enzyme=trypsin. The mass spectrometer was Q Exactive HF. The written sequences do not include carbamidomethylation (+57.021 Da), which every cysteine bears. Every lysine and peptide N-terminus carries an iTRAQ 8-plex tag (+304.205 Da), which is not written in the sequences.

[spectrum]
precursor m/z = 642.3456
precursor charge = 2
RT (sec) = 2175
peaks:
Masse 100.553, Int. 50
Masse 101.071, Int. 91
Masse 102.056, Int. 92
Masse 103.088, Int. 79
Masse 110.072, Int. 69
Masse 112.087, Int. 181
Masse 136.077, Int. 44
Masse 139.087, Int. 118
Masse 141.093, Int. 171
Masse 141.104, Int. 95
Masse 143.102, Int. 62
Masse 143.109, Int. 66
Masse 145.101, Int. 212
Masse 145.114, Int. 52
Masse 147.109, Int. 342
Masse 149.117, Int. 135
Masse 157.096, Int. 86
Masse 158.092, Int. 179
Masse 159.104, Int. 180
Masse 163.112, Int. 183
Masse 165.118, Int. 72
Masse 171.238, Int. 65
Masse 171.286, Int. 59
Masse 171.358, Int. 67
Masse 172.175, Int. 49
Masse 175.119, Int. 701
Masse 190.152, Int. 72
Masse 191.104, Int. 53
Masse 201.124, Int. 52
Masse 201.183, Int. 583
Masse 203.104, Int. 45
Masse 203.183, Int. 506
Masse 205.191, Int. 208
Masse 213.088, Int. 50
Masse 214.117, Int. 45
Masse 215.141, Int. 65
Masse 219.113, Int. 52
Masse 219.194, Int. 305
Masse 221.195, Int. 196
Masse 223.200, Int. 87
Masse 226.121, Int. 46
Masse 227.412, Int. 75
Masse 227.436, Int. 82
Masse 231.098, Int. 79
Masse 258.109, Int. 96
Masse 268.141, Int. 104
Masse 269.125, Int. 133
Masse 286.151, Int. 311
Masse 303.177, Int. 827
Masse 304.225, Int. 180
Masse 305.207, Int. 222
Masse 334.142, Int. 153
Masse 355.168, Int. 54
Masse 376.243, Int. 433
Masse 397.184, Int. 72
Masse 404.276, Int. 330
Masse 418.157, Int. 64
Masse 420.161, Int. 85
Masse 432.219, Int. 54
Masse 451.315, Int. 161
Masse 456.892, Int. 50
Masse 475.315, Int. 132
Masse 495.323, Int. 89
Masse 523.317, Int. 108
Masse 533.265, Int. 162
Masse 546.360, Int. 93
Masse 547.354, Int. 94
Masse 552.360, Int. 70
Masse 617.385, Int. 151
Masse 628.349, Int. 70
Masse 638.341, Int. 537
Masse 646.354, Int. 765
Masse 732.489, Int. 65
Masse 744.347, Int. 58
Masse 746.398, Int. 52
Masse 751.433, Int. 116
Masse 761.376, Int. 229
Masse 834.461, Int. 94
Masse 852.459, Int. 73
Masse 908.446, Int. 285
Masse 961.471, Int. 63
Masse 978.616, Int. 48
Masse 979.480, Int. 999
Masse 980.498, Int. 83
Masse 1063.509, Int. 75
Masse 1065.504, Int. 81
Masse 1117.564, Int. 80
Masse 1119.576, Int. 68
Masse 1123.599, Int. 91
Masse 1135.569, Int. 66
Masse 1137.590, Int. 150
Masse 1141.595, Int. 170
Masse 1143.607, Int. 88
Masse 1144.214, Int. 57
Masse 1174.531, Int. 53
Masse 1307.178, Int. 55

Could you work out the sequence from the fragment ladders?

The neutral mass calculated from the precursor m/z 642.3456 and charge 2+ is 1282.677 Da.

y ladder, starting at 19.018 for water plus a proton, read from the C-terminus:
y1 175.119: +156.101 = R
y2 303.177: +128.058 = Q
y3 432.219: +129.042 = E
y4 533.265: +101.046 = T
y5 646.354: +113.089 = L/I
y6 761.376: +115.022 = D
y7 908.446: +147.070 = F
Delta (MH+ - last y): 375.24 = A with the terminal +304.21

b series, reading in from the N-terminus, initial value a proton (1.007):
b1 376.243: +375.236 = A with the terminal +304.21
b2 523.317: +147.074 = F
b3 638.341: +115.024 = D
b4 751.433: +113.092 = L/I

Match = AFDLTEQR, mass (calc.) = 1282.682 Da. The masses do not tell L from I, so that choice is not read from the ladders.

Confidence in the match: 0.99
Interpreted peaks: 175.119 = y1 +R, 303.177 = y2 +Q, 432.219 = y3 +E, 533.265 = y4 +T, 646.354 = y5 +L, 761.376 = y6 +D, 908.446 = y7 +F, 376.243 = b1 +A, 523.317 = b2 +F, 638.341 = b3 +D, 751.433 = b4 +L, 158.092 = y1-NH3, 286.151 = y2-NH3, 744.347 = y6-NH3, 834.461 = b5-H2O, 495.323 = a2, 101.071 = Q immonium, 102.056 = E immonium, 112.087 = R-NH3 immonium